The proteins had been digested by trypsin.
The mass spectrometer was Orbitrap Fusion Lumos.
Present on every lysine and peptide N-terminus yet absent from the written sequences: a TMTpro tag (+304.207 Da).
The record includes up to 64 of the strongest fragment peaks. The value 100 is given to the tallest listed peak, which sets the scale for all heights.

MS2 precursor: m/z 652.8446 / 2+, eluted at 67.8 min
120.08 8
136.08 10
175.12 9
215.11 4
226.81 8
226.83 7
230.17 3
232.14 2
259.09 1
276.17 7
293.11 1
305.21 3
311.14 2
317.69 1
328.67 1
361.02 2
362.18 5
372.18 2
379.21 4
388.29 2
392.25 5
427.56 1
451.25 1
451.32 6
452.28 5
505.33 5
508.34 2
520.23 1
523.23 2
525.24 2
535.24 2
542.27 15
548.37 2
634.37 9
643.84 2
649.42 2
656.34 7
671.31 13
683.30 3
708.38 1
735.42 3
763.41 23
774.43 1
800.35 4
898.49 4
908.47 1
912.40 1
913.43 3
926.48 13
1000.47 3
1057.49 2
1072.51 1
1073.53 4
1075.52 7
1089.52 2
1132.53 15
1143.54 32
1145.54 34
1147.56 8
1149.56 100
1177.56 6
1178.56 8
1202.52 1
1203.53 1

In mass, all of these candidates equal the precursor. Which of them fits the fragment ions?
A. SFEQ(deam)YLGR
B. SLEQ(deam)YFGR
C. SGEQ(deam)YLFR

B, peptide SLEQ(deam)YFGR. b and y ions matched in the spectrum: 5 for A, 12 for B and 3 for C.

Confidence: 99%
Fragment matches: 120.08 (Imm-F), 136.08 (Imm-Y), 175.12 (y1+), 215.11 (y2-NH3+), 232.14 (y2+), 305.21 (tag ion), 362.18 (y3-NH3+), 372.18 (internal-LEQ(deam)), 379.21 (y3+), 392.25 (b1+), 505.33 (b2+), 525.24 (y4-NH3+), 535.24 (internal-LEQ(deam)Y), 542.27 (y4+), 634.37 (b3+), 643.84 (precursor-H2O++), 671.31 (y5+), 735.42 (a4+), 763.41 (b4+), 800.35 (y6+), 898.49 (a5+), 908.47 (b5-H2O+), 913.43 (y7+), 926.48 (b5+)